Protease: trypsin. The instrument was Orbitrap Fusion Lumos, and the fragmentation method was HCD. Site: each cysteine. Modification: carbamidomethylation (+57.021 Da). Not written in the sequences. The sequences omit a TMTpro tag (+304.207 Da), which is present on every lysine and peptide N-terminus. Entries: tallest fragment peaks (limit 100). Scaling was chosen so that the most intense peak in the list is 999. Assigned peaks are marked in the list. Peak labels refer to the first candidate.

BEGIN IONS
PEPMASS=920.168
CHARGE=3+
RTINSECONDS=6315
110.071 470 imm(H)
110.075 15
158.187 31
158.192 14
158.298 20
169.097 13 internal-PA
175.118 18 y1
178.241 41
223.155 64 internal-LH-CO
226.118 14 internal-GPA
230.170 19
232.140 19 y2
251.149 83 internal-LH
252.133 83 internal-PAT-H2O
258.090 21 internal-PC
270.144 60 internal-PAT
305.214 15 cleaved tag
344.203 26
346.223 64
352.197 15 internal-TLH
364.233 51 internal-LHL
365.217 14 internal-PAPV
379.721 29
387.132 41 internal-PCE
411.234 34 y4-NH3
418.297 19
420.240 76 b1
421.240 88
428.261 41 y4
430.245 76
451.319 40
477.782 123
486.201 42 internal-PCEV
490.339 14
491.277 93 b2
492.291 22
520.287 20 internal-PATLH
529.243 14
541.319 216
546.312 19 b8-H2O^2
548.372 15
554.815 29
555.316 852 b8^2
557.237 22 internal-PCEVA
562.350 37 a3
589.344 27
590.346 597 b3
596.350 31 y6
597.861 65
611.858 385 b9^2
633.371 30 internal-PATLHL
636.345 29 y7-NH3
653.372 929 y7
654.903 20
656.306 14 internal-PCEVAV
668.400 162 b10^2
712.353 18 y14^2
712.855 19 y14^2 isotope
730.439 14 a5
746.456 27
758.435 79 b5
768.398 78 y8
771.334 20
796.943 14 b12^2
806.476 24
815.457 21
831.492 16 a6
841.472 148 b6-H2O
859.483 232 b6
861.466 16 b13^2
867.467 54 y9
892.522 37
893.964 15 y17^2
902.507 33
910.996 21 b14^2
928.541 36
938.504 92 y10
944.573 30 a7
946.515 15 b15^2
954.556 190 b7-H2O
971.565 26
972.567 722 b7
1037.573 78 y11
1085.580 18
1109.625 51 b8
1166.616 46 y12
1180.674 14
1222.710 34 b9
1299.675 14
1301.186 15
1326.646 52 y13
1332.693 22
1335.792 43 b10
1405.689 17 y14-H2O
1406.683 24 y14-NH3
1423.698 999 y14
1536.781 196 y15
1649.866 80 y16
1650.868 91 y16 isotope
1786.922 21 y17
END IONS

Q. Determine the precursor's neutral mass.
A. 2757.482 Da, the result of (m/z minus 1.00728) times 3.

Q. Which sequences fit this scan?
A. DAVPATLHLLPCEVAVDGPAPVGR [0.99]

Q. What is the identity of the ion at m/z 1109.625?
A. The m/z 1109.625 peak is b8, meaning the first 8 residues (DAVPATLH), charge 1+.

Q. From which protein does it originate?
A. Ribonuclease H2 subunit C (RNASEH2C, Q8TDP1), residues 23 to 46.

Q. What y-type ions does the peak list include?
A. y1, y2, y4, y6, y7, y8, y9, y10, y11, y12, y13, y14, y15, y16 and y17.

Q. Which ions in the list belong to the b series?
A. b1, b2, b3, b5, b6, b7, b8, b9, b10, b12, b13, b14 and b15.